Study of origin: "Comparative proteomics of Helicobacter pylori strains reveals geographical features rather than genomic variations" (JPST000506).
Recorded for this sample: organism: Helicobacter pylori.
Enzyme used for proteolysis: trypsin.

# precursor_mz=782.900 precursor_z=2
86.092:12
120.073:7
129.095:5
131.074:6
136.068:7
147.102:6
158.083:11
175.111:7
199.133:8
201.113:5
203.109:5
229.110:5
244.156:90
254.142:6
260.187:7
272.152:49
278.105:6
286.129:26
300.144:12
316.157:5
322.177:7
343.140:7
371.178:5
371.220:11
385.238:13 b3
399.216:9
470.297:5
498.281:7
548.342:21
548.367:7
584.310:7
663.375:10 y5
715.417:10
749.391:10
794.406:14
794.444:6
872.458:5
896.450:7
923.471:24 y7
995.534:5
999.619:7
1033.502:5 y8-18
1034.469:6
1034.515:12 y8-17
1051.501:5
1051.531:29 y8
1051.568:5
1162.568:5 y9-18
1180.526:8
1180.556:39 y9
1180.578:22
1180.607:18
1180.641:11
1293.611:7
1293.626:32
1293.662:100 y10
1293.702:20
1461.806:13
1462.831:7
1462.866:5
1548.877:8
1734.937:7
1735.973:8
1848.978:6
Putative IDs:
  [Carbamidomethyl]-TIIEQEMDLLFR 35%
Neutral mass: 1563.785 Da